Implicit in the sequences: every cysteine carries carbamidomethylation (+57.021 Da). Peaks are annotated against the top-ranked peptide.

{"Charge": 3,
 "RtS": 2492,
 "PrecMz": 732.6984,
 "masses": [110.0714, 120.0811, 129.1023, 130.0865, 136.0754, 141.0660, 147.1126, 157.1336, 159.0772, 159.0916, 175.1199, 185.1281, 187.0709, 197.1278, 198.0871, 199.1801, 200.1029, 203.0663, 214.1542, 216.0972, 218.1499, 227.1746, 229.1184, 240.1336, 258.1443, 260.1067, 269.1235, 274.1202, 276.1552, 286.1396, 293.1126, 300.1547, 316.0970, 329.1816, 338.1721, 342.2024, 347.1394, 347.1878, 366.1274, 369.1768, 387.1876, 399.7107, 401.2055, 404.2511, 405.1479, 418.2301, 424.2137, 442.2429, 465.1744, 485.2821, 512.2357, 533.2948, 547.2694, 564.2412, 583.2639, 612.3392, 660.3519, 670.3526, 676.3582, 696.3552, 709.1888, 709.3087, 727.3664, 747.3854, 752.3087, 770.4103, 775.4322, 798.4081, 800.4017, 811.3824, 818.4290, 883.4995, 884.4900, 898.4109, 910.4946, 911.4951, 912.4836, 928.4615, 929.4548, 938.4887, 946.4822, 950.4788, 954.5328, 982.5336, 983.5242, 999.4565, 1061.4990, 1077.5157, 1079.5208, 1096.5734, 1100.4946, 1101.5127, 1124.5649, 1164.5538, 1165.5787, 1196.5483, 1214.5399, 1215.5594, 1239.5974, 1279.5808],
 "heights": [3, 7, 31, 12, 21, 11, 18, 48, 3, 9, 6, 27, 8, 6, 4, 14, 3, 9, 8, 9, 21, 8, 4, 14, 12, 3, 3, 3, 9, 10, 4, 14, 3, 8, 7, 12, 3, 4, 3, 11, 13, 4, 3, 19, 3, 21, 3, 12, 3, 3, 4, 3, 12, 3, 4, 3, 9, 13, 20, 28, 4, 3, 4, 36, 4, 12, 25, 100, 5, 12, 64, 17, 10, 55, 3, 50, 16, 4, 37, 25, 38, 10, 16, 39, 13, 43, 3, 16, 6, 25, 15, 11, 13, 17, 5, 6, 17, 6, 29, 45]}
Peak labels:
y1 +K 147.1126
y2 +E 276.1552
y3 +K 404.2511
y4 +E 533.2948
y5 +Y 696.3552
y6 +D 811.3824
y7 +S 898.4109
y8 +T 999.4565
y9 +T 1100.4946
y10 +N 1214.5399
b2 +AD 187.0709
b3 +V 286.1396
b6 +IRD 670.3526
b7 +Q 798.4081
b7++ 399.7107
b8 +I 911.4951
b9 +A 982.5336
b10 +N 1096.5734
y1-H2O 129.1023
y1-NH3 130.0865
y10-H2O 1196.5483
a2 159.0772
a3 258.1443
a7 770.4103
a8 883.4995
a9 954.5328
internal SDY 366.1274
Imm-Y 136.0754
First choice: ADVIRDQIANTTSDYEKEK 99%
Modified residues: none; Formula: C92H150N26O36; Precursor error: +1.3 ppm; Bonds covered: 15 of 18; Source protein: Heat shock protein 60A (409384, A0A7M7R753); Residues: 366-384; Taxon: Apis mellifera; Measured neutral mass: 2195.073 Da; Stretches of unproven order: A1-D2, I4-D6
Probably mixed in: ALDSMQASLEAEAK (2+, m/z 732.36): b2 185.1281, y2 218.1499, b3 300.1547, b4 387.1876, y4 418.2301, y5 547.2694, y6 660.3519, y7 747.3854, y8 818.4290, y9 946.4822, y11 1164.5538, y12 1279.5808

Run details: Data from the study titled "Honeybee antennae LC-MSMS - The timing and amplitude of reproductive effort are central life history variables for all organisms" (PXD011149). Source organism: Apis mellifera. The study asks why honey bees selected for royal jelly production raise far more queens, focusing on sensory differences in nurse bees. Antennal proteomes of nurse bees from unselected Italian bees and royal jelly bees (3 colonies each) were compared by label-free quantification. Proteins were subjected to digestion with trypsin. Recorded on Q Exactive.